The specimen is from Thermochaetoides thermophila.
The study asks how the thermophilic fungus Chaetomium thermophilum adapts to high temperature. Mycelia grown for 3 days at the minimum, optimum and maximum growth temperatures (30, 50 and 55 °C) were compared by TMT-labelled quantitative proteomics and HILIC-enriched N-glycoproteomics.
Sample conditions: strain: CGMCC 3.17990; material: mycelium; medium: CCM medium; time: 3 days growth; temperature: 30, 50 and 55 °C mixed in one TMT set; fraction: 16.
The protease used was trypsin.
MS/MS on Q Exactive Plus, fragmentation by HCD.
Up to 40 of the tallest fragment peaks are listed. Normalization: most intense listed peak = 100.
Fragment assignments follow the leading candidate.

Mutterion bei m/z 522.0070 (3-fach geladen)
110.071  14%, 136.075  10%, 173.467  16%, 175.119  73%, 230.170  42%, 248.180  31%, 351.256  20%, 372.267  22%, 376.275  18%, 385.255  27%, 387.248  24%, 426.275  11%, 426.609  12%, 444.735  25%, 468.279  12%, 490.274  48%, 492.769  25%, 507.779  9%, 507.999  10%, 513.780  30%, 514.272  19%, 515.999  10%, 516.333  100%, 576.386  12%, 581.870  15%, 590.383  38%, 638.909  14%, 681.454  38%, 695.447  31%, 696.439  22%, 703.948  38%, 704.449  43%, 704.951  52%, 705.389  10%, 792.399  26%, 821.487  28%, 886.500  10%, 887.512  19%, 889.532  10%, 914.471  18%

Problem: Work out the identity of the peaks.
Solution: y1 (175.119), y3 (385.255), y7 (821.487), b2(2+) (372.267), b6(2+) (590.383), b7(2+) (638.909), b8(2+) (695.447), b6-NH3(2+) (581.870), parent-H2O(3+) (515.999), parent-NH3(3+) (516.333), tag ion (230.170)

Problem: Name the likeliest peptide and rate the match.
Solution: [+229.1629]-K[+229.1629]RPPLEPIR
Match confidence: 95%
Other candidates: none